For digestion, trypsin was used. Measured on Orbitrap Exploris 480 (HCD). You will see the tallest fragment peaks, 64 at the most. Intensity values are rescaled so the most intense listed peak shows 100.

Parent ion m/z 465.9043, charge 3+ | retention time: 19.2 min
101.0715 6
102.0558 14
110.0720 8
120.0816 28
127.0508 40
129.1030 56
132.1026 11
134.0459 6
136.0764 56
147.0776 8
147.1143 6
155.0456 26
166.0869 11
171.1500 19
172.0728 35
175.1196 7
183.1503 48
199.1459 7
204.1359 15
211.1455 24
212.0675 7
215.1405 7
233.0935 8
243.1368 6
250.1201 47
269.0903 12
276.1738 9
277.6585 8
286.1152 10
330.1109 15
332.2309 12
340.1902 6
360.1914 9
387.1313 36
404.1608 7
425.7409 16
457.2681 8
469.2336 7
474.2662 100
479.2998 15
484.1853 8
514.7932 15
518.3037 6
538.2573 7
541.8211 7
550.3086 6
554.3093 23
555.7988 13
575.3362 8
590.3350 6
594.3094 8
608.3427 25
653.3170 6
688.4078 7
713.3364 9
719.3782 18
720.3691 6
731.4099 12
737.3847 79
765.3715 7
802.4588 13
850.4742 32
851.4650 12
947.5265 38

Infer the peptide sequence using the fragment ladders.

The precursor has m/z 465.9043 and charge 3+, which gives a neutral mass of 1394.691 Da.

From a start of water plus a proton (19.018), the y ions read from the C-terminal end:
y1 147.1143: +128.0965 = K
y2 204.1359: +57.0216 = G
y3 332.2309: +128.0950 = K
y4 479.2998: +147.0689 = F
y5 608.3427: +129.0429 = E
y6 737.3847: +129.0420 = E
y7 850.4742: +113.0895 = L/I
y8 947.5265: +97.0523 = P
Going from the last y ion to the whole peptide (MH+): 448.17 = a gap, not read here

We read the b series from the N-terminus, starting from a proton (1.007):
b2 172.0728: +171.0655 = a gap consistent with G + N
b3 286.1152: +114.0424 = N

b 286.1152 plus y 947.5265 differs from the neutral mass plus two protons by 163.06 = Y

Combined: (171.0655 Da)NYPLEEFKGK. These steps give only the mass of each gap. L = Leu or Ile.

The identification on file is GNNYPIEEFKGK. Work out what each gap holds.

171.0655: GN, 171.064 by calculation
Calculated mass 1394.683 Da; observed 1394.691 Da.

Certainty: 99%
Peak annotations: y1 = 147.1143 | y2 = 204.1359 | y3 = 332.2309 | y4 = 479.2998 | y5 = 608.3427 | y6 = 737.3847 | y7 = 850.4742 | y7^2 = 425.7409 | y8 = 947.5265 | y8^2 = 474.2662 | y9^2 = 555.7988 | b2 = 172.0728 | b3 = 286.1152 | y1-H2O = 129.1030 | y5-H2O = 590.3350 | y6-H2O = 719.3782 | y6-NH3 = 720.3691 | y6-H2O^2 = 360.1914 | b2-NH3 = 155.0456 | b3-NH3 = 269.0903 | internal-PI-CO = 183.1503 | internal-PI = 211.1455 | internal-IE-CO = 215.1405 | internal-IE = 243.1368 | internal-FK = 276.1738 | internal-PIE = 340.1902 | internal-PIEE = 469.2336 | imm. E = 102.0558 | imm. F = 120.0816 | imm. Y = 136.0764